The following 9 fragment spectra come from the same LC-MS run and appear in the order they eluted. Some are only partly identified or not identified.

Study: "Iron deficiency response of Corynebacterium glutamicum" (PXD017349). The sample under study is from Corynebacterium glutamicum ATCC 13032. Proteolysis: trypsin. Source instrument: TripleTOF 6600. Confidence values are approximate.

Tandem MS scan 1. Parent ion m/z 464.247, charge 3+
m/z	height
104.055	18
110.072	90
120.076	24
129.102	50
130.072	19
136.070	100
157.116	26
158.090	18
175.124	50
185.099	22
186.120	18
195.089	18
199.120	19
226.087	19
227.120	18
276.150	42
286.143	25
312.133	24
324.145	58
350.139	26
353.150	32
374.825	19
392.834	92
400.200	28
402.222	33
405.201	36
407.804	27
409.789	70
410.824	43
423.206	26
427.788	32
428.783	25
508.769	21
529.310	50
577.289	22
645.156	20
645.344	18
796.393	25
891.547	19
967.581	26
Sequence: HWVPGLGDKPER
Est. probability: 0.90
Explained peaks: H immonium 110.072 | y_1-NH3 158.090 | b_2 324.145 | b_3-H2O 405.201 | b_3 423.206 | y_4 529.310 | b_5 577.289

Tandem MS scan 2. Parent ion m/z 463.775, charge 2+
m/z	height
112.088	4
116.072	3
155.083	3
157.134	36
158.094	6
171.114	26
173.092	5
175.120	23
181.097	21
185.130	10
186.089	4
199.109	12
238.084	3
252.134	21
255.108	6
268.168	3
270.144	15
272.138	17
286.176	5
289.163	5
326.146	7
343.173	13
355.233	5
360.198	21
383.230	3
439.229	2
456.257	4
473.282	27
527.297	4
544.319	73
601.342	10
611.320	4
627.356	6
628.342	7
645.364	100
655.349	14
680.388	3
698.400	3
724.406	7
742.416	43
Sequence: ALPTAIANR
Est. probability: 0.99
Explained peaks: R-NH3 immonium 112.088 | internal TA-H2O 155.083 | a_2 157.134 | y_1-NH3 158.094 | internal TA 173.092 | y_1 175.120 | b_2 185.130 | internal AN 186.089 | internal PTA-H2O 252.134 | internal PTA 270.144 | y_2-NH3 272.138 | internal TAI 286.176 | y_2 289.163 | y_3-NH3 343.173 | a_4 355.233 | y_3 360.198 | b_4 383.230 | y_4-NH3 456.257 | y_4 473.282 | y_5-NH3 527.297 | y_5 544.319 | y_6-H2O 627.356 | y_6-NH3 628.342 | y_6 645.364 | y_7-H2O 724.406 | y_7 742.416

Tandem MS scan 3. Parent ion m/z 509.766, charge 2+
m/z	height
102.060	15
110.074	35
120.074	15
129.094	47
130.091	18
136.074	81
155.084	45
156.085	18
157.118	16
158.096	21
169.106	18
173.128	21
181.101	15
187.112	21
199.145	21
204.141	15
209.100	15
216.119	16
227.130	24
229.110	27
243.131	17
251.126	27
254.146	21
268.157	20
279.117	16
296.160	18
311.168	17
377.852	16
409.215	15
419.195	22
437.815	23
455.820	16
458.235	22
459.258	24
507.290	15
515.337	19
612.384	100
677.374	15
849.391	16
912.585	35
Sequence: YDQPGLGLR
Est. probability: 0.90
Explained peaks: Y immonium 136.074 | y_5 515.337 | y_6 612.384

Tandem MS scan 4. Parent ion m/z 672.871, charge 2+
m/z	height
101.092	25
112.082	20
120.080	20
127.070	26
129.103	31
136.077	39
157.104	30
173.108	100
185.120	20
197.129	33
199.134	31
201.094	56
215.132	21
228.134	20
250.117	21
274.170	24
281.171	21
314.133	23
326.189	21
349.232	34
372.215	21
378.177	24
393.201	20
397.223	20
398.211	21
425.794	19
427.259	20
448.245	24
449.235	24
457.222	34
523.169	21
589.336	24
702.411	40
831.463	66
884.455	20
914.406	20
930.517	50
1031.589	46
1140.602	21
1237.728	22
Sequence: AEITVELVSVER
Est. probability: 0.90
Explained peaks: y_5 589.336 | y_6 702.411 | y_7 831.463 | y_8 930.517 | y_9 1031.589

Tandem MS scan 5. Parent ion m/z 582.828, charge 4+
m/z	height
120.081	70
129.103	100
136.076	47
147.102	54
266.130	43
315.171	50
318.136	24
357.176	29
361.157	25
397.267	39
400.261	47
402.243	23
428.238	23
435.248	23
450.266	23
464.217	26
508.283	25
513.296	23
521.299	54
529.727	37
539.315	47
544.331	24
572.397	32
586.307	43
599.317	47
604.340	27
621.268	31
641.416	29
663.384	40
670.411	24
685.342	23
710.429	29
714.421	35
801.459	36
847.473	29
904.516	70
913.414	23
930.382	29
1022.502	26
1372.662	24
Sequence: KILSNLAASLFEHGAIKTTDAK
Est. probability: 0.60
Also possible: another sequence or form (confidence 0.40)
Explained peaks: F immonium 120.081 | y_1-H2O 129.103 | y_3-H2O 315.171 | b_5-NH3 539.315 | y_8 847.473 | y_9 904.516

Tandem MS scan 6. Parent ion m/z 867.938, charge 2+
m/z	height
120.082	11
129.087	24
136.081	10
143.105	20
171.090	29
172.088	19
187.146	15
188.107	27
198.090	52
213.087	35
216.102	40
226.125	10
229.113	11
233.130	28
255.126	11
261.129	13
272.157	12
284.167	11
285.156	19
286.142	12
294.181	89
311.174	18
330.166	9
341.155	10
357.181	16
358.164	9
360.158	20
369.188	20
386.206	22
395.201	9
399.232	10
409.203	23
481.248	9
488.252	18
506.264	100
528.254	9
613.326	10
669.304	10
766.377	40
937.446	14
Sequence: NTLGIDAIGNPYPDFK
Est. probability: 0.70
Also possible: NTLGIDALGNPYPDFK (confidence 0.20)
Explained peaks (best match): F immonium 120.082 | b_2-H2O 198.090 | internal PD 213.087 | b_2 216.102 | internal IGN 285.156 | internal GID 286.142 | y_2 294.181 | b_3-H2O 311.174 | internal GIDA 357.181 | internal PDF 360.158 | b_4 386.206 | y_3 409.203 | y_4-H2O 488.252 | y_4 506.264 | y_6 766.377 | y_8 937.446

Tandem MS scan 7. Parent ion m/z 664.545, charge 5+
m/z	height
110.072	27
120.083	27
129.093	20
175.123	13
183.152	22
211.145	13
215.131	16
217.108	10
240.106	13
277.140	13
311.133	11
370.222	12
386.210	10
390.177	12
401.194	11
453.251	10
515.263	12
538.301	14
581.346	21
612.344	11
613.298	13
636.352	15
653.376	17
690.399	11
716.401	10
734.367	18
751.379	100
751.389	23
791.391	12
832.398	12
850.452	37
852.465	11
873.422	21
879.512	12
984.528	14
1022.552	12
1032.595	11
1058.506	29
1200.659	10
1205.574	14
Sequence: HRGTLADVPITGVLGDQQAALFGQGGFHEGAAK
Est. probability: 0.60
Also possible: another sequence or form (confidence 0.40)
Explained peaks: H immonium 110.072 | F immonium 120.083 | b_2-NH3 277.140 | internal FGQG 390.177 | b_6 636.352 | b_7-NH3 734.367 | b_7 751.389 | y_24+++ 791.391 | b_8 850.452 | y_9 873.422 | y_11 1058.506 | b_12-H2O 1200.659 | y_12 1205.574

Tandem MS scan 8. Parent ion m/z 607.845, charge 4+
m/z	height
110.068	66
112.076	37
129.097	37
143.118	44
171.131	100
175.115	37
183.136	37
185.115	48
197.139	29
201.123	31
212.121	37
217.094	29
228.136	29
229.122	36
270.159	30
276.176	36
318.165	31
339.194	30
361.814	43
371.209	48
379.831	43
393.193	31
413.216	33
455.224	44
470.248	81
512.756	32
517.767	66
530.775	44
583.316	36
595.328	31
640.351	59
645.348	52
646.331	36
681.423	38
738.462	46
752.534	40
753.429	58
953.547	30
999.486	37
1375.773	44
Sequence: VAALDAEIAKAPLPDSILGIGHTR
Est. probability: 0.90
Explained peaks: a_2 143.118 | y_4 470.248 | y_11++ 583.316 | y_6 640.351 | y_7 753.429 | y_9 953.547 | y_13 1375.773

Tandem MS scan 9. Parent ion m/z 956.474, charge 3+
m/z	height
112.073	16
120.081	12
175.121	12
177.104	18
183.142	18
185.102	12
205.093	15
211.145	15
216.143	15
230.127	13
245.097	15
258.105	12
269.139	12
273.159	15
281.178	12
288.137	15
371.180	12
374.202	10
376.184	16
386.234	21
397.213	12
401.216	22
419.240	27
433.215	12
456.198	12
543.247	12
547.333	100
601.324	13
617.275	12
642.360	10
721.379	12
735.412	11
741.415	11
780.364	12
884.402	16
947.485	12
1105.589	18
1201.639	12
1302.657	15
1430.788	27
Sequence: GFTTIDESDMNLLPDLGTATLDPFRK
Est. probability: 0.60
Also possible: another sequence or form (confidence 0.40)
Explained peaks: F immonium 120.081 | a_2 177.104 | b_2 205.093 | b_3-H2O 288.137 | y_4 547.333 | y_11-NH3++ 601.324 | y_10 1105.589 | y_11-NH3 1201.639 | y_13 1430.788